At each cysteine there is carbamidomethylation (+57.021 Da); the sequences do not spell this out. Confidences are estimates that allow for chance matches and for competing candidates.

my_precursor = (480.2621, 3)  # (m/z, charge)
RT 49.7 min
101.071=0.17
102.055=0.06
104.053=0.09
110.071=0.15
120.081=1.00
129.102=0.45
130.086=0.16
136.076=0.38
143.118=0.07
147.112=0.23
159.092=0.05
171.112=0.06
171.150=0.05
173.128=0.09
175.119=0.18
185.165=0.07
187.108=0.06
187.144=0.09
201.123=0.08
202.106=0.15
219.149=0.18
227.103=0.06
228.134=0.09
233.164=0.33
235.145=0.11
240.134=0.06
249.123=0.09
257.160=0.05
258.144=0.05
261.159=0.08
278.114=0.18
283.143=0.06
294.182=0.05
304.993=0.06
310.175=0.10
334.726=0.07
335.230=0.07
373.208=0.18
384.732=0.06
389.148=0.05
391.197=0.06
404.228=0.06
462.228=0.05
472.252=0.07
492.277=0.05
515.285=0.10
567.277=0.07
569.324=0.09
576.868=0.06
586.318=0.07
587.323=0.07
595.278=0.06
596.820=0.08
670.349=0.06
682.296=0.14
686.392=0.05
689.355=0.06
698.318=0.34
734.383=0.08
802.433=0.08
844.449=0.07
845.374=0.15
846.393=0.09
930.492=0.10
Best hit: VFYVQIQKEER
Estimated probability: 99%
Chemical formula: C66H103N17O19
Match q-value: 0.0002
Measured neutral mass: 1437.764 Da
Fragment ions: {"101.071": "imm. Q", "102.055": "imm. E", "120.081": "imm. F", "136.076": "imm. Y", "175.119": "y1+", "219.149": "a2+", "391.197": "int(YVQ)", "515.285": "y8++", "596.820": "y9++", "670.349": "y10++", "689.355": "y5+", "802.433": "y6+", "930.492": "y7+"}

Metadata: Protease: trypsin. Spectra were recorded on Q Exactive HF-X using HCD fragmentation.